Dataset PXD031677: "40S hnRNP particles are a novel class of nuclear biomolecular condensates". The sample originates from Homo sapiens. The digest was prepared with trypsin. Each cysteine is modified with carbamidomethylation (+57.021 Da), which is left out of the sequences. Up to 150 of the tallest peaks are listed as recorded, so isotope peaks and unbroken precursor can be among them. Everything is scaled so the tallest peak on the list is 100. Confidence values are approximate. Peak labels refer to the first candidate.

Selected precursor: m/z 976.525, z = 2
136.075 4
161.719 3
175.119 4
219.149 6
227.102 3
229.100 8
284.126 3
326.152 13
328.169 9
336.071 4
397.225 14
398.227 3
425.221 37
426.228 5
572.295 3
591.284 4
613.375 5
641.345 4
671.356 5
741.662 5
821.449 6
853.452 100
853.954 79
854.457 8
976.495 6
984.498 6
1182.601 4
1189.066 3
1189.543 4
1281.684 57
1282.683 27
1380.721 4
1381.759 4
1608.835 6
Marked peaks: y1 +R = 175.12, y7 = 821.45, y11 = 1281.68, y11++ = 641.35, y14 +PMV = 1608.84, y15++ +P = 853.45, b5 = 572.30, b6 +V = 671.36, a2 = 219.15, internal-PM = 229.10, internal-PPM = 326.15, internal-PMV = 328.17, internal-VPPM = 425.22, imm(Y) = 136.08, internal-VPPM iso1 = 426.23, y15++ iso1 = 853.95, y15++ iso2 = 854.46, y11 iso1 = 1282.68
Suggested sequence: FVPPMVPSLYPVSLYSR, 99%
Modifications: none
Formula: C94H142N20O23S
Cleavages seen: 6 of 16
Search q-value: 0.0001
Source protein: Constitutive coactivator of PPAR-gamma-like protein 2 (FAM120C, Q9NX05)
Position in protein: 913-929
Precursor neutral mass: 1951.035 Da
Cleavage: one end was not made by the enzyme